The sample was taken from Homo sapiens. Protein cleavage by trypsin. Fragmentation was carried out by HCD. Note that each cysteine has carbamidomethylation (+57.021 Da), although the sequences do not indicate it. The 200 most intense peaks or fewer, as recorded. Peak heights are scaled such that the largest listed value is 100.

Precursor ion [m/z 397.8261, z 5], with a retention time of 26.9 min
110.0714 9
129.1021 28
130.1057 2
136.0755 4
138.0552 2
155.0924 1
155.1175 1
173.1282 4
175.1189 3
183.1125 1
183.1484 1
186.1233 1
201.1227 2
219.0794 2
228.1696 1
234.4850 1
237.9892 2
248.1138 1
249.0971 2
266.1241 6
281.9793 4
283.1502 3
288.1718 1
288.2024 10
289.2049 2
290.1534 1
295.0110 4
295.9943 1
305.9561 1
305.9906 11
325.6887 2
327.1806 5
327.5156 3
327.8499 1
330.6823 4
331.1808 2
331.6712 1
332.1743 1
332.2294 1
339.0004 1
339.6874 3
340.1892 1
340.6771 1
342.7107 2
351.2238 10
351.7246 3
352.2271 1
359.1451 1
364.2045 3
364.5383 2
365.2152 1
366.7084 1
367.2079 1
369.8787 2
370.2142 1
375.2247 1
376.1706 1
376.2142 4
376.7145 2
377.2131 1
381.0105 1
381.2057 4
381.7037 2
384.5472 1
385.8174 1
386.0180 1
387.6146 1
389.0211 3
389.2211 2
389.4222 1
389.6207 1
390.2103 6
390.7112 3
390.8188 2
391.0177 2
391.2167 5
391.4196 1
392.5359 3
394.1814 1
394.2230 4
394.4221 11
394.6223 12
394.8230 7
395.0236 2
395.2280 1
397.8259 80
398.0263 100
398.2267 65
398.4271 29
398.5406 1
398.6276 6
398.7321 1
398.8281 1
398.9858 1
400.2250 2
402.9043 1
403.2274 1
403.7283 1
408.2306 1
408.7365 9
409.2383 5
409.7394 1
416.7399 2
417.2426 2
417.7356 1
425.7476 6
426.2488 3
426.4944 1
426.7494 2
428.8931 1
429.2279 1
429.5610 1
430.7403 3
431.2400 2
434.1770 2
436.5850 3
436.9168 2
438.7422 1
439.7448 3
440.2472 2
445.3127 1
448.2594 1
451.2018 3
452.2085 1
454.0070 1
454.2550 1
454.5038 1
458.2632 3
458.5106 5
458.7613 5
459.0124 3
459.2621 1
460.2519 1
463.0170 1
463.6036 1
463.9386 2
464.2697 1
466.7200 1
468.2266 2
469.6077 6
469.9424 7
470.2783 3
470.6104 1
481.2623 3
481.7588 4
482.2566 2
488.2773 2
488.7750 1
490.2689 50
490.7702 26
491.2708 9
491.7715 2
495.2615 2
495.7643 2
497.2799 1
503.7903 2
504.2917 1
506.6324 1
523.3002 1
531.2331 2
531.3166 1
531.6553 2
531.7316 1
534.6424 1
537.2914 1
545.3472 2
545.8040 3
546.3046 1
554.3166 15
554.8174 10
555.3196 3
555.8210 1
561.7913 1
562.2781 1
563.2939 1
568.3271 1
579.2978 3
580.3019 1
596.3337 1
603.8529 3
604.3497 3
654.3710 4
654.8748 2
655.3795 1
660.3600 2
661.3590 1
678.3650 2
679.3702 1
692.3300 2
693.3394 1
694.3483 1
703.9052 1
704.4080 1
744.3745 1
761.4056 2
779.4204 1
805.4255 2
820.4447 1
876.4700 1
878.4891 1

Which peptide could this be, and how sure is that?
1. HQQGKVTVKYDRKELR, 0.99

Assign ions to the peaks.
110.0714 is immonium H, 136.0755 is immonium Y, 173.1282 is int. VT-28, 175.1189 is y(1), 183.1125 is int. VT-18, 186.1233 is int. GK, 201.1227 is int. VT, 228.1696 is int. KV, 234.4850 is y(5)^3, 248.1138 is b(2)-18, 249.0971 is b(2)-17, 266.1241 is b(2), 288.2024 is y(2), 289.2049 is y(2) 13C, 290.1534 is b(5)^2, 327.1806 is y(7)^3, 327.5156 is y(7)^3 13C, 327.8499 is y(7)^3 13C2, 330.6823 is b(6)-18^2, 331.1808 is b(6)-18^2 13C, 339.6874 is b(6)^2, 340.1892 is b(6)^2 13C, 342.7107 is y(5)-17^2, 351.2238 is y(5)^2, 351.7246 is y(5)^2 13C, 352.2271 is y(5)^2 13C2, 369.8787 is y(8)^3, 370.2142 is y(8)^3 13C, 376.1706 is b(3)-18, 381.2057 is b(7)-18^2, 381.7037 is b(7)-18^2 13C, 390.2103 is b(7)^2, 390.7112 is b(7)^2 13C, 394.1814 is b(3), 394.2230 is precursor-18^5, 394.4221 is precursor-17^5, 394.6223 is precursor-17^5 13C, 394.8230 is precursor-17^5 13C2, 395.0236 is precursor-17^5 13C3, 397.8259 is precursor^5, 398.0263 is precursor^5 13C, 398.2267 is precursor^5 13C2, 398.4271 is precursor^5 13C3, 402.9043 is y(9)^3, 408.7365 is y(6)^2, 409.2383 is y(6)^2 13C, 409.7394 is y(6)^2 13C2, 417.2426 is y(3), 428.8931 is b(11)^3, 429.2279 is b(11)^3 13C, 429.5610 is b(11)^3 13C2, 430.7403 is b(8)-18^2, 431.2400 is b(8)-18^2 13C, 434.1770 is b(4)-17, 436.5850 is y(10)^3, 436.9168 is y(10)^3 13C, 439.7448 is b(8)^2, 440.2472 is b(8)^2 13C, 451.2018 is b(4), 452.2085 is b(4) 13C, 469.6077 is y(11)^3, 469.9424 is y(11)^3 13C, 470.2783 is y(11)^3 13C2, 470.6104 is y(11)^3 13C3, 481.2623 is y(7)-18^2, 481.7588 is y(7)-17^2, 482.2566 is y(7)-17^2 13C, 490.2689 is y(7)^2, 490.7702 is y(7)^2 13C, 491.2708 is y(7)^2 13C2, 491.7715 is y(7)^2 13C3, 503.7903 is b(9)^2, 504.2917 is b(9)^2 13C, 531.3166 is y(13)^3, 531.6553 is y(13)^3 13C, 545.8040 is y(8)-17^2, 546.3046 is y(8)-17^2 13C, 554.3166 is y(8)^2, 554.8174 is y(8)^2 13C, 555.3196 is y(8)^2 13C2, 555.8210 is y(8)^2 13C3, 562.2781 is b(5)-17, 563.2939 is int. KYDR, 579.2978 is b(5), 580.3019 is b(5) 13C, 603.8529 is y(9)^2, 604.3497 is y(9)^2 13C, 654.3710 is y(10)^2, 654.8748 is y(10)^2 13C, 655.3795 is y(10)^2 13C2, 660.3600 is b(6)-18, 661.3590 is b(6)-18 13C, 678.3650 is b(6), 679.3702 is b(6) 13C, 703.9052 is y(11)^2, 704.4080 is y(11)^2 13C, 761.4056 is b(7)-18, 779.4204 is b(7), 878.4891 is b(8)

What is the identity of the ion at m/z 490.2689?
What appears at m/z 490.2689 is y(7)^2, namely the last 7 residues (YDRKELR), charge 2+.